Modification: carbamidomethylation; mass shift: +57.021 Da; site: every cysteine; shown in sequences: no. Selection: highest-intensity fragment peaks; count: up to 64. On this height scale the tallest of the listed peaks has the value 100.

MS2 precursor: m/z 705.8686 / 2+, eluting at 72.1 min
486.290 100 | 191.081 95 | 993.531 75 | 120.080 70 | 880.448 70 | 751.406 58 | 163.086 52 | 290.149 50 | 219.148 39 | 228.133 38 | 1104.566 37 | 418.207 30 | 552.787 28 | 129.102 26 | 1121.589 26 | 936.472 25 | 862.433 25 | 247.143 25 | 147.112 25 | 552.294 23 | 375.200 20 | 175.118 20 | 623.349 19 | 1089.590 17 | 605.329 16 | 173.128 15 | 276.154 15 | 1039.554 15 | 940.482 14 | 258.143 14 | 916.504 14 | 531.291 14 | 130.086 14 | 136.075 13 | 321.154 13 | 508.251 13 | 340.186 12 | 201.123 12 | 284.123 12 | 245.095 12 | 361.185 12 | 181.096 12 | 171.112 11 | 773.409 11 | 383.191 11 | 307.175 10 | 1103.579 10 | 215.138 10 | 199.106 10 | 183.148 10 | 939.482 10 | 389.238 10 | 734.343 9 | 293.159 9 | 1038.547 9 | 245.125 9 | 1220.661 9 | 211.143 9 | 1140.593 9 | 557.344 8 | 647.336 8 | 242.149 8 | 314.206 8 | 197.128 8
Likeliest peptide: [Carbamyl]-FVQLEGAHPLEK, probability 99%
Chemical formula: C64H99N17O19
Theoretical neutral mass: 1409.7303 Da
Intensity explained: 67%
Cleavages seen: 10 of 11
Annotation:
| m/z | ion |
|---|---|
| 120.080 | F immonium |
| 129.102 | y1-18 |
| 130.086 | y1-17 |
| 147.112 | y1 |
| 163.086 | a1 |
| 183.148 | internal PL-28 |
| 191.081 | b1 |
| 211.143 | internal PL |
| 228.133 | internal VQ |
| 242.149 | internal QL |
| 258.143 | y2-18 |
| 276.154 | y2 |
| 290.149 | b2 |
| 340.186 | internal PLE |
| 389.238 | y3 |
| 418.207 | b3 |
| 486.290 | y4 |
| 531.291 | b4 |
| 552.294 | y10-18^2 |
| 552.787 | y10-17^2 |
| 623.349 | y5 |
| 751.406 | y7 |
| 862.433 | y8-18 |
| 880.448 | y8 |
| 993.531 | y9 |
| 1103.579 | y10-18 |
| 1104.566 | y10-17 |
| 1121.589 | y10 |
| 1220.661 | y11 |

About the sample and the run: Sample origin: Homo sapiens. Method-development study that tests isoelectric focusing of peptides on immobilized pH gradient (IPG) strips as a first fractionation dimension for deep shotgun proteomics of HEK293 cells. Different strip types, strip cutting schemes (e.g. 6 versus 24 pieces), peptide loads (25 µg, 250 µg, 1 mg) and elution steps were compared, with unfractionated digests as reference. Sample conditions: run type: fraction series; strain: HEK293; material: cells; dose: 1 mg peptide; fraction: 02. Proteolysis was carried out with trypsin. The spectra were recorded with HCD fragmentation.